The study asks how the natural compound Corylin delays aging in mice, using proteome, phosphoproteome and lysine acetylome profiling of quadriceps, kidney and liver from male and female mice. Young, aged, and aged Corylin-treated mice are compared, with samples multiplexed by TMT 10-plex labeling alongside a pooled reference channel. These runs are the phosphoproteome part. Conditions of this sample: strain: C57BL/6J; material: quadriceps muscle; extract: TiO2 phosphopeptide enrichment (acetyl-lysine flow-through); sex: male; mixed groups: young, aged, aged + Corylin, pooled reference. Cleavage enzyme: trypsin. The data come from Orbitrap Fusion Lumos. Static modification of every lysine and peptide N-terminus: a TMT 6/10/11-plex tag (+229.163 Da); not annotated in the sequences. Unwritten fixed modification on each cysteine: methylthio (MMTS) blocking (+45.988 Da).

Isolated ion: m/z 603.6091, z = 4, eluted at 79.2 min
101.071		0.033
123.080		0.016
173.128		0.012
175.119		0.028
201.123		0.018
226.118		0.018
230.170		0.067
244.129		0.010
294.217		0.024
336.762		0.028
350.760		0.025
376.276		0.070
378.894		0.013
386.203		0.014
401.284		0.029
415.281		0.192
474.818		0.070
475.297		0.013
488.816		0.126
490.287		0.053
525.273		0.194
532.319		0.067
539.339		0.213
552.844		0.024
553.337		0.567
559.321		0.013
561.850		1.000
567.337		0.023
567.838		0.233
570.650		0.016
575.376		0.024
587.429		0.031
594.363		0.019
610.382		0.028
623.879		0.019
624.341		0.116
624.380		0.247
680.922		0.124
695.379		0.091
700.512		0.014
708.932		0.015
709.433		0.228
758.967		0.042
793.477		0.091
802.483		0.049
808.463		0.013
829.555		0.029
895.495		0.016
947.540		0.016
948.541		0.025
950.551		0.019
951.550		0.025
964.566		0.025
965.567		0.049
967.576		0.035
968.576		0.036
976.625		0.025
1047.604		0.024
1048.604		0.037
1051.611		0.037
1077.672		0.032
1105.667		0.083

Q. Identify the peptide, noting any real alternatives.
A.
1. SKFGANAILGVSLAVCK (95%)

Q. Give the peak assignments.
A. 226.12 = int GVS-H2O; 230.17 = tag ion; 244.13 = int GVS; 376.28 = y1; 475.30 = b5^2; 525.27 = y2; 532.32 = b6^2; 559.32 = b7-NH3^2; 567.84 = b7^2; 624.34 = y3; 624.38 = b8^2; 680.92 = b9^2; 695.38 = y4; 709.43 = b10^2; 758.97 = b11^2; 793.48 = b12-H2O^2; 802.48 = b12^2; 808.46 = y5; 895.50 = y6

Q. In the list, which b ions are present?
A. b5, b6, b7, b8, b9, b10, b11 and b12.

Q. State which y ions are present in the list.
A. y1, y2, y3, y4, y5 and y6.

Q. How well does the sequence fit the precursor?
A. The m/z calculates to 603.6085, so the error is +1.0 ppm.

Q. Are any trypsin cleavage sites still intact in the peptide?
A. The chain stayed uncut after K2, which makes 1.